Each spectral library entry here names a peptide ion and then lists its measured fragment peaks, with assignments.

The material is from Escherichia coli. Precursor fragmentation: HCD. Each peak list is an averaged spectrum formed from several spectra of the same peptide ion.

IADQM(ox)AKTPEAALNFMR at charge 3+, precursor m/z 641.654
120.081;61 "F immonium"
129.103;37
130.087;10
136.076;52
141.103;6
143.118;8
147.113;18
153.103;7
155.082;9
157.134;14 "a2"
159.078;5
159.093;9
169.098;8
169.134;23
171.113;51 "int(TP-CO)"
173.093;6 "int(EA-CO)"
173.130;7
175.120;32 "y1"
181.098;9 "int(TP-H2O)"
183.113;5
183.151;5
185.166;6
197.129;21
199.109;67 "int(TP)"
200.140;10 "int(AK)"
201.087;8 "int(EA)"
201.124;12
215.140;14
217.136;7
219.151;7
221.105;11
226.119;7
227.104;40 "int(PE)"
228.136;8 "int(LN)"
244.166;32
249.101;51
298.142;24 "int(PEA)"
306.160;8 "y2"
310.141;13 "int(TPE-H2O)"
325.152;6
328.151;25 "int(TPE)"
341.192;8
348.167;27
369.178;9 "int(PEAA)"
381.179;6
399.188;14 "int(TPEA)"
452.216;5
453.229;13 "y3"
470.226;8
515.764;6 "y9-H2O(2+)"
524.768;63 "y9(2+)"
544.290;24
566.284;19 "y10-H2O(2+)"
567.273;37 "y4"
575.792;17
680.357;45 "y5"
751.395;63 "y6"
822.433;100 "y7"
916.421;9
921.520;5
933.452;14
951.475;76 "y8"
967.489;9
1048.528;10 "y9"
ID confidence: 99%

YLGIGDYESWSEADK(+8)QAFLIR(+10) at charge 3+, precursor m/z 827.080
90.095;6
91.054;11
101.071;3 "Q immonium"
102.055;4 "E immonium"
110.071;5
119.049;6
120.081;12 "F immonium"
129.102;5
130.065;5
132.081;2
136.075;100 "Y immonium"
137.116;7
143.117;12
159.091;8 "W immonium"
175.118;3
183.112;2
183.149;6
185.127;11 "y1"
199.071;2
201.087;2 "int(EA)"
201.123;2
211.143;3
215.138;3
228.133;2 "int(GIG)"
229.118;2
244.092;2
245.077;2
246.123;3
249.159;36 "a2"
251.102;4 "int(DY-CO)"
261.159;3 "int(FL)"
265.117;3 "int(YE-CO)"
277.154;14 "b2"
279.097;2 "int(DY)"
286.139;2 "int(IGD)"
289.154;2
293.112;6 "int(YE)"
298.210;3 "y2"
334.175;10 "b3"
336.118;3 "int(GDY)"
343.160;2 "int(GIGD)"
362.133;2 "int(YES-H2O)"
380.144;2 "int(YES)"
387.271;3
411.294;4 "y3"
552.313;3
558.362;3 "y4"
629.399;7 "y5"
757.458;6 "y6"
780.418;3
799.431;2
892.565;2
893.567;14 "y7"
895.445;2
1008.594;4 "y8"
1027.538;2
1074.592;6
1079.630;7 "y9"
1111.522;5
1208.673;4 "y10"
1295.704;11 "y11"
1321.660;2
1481.780;3 "y12"
1568.818;3 "y13"
ID confidence: 99%

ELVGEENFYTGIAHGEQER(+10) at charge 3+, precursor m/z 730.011
90.095;27
91.054;11
101.071;23 "Q immonium"
102.055;39 "a1"
110.071;100 "H immonium"
120.081;54 "F immonium"
127.050;12
129.066;11
129.102;38 "int(VG-CO)"
133.061;13
136.075;92 "Y immonium"
137.116;30
141.065;17 "int(TG-H2O)"
141.102;10
143.118;14 "int(GI-CO)"
155.081;10
157.097;10 "int(VG)"
158.092;10
159.076;11 "int(TG)"
159.091;14
167.092;17
169.096;13
169.133;9
171.112;25 "int(GI)"
173.128;14
175.118;26
181.097;17
183.112;11
183.149;33
185.092;11
185.127;49 "y1"
187.071;23 "int(GE)"
187.144;18
197.128;28
199.107;16
201.086;13
201.123;20
209.103;19 "int(AH)"
211.143;23
213.086;11
215.138;98 "a2"
225.123;10 "b2-H2O"
229.118;12
234.123;10
243.133;43 "b2"
244.092;19 "int(EN)"
249.159;20
269.105;13
314.170;12 "y2"
316.113;12 "int(GEE)"
322.186;31 "int(IAH)"
442.227;10 "y3"
628.290;29 "y5"
722.402;11
765.350;25 "y6"
819.383;17
823.477;12
836.386;35 "y7"
890.428;13
960.538;9
1006.494;22 "y9"
1036.587;9
1107.538;27 "y10"
1270.605;14 "y11"
ID confidence: 99%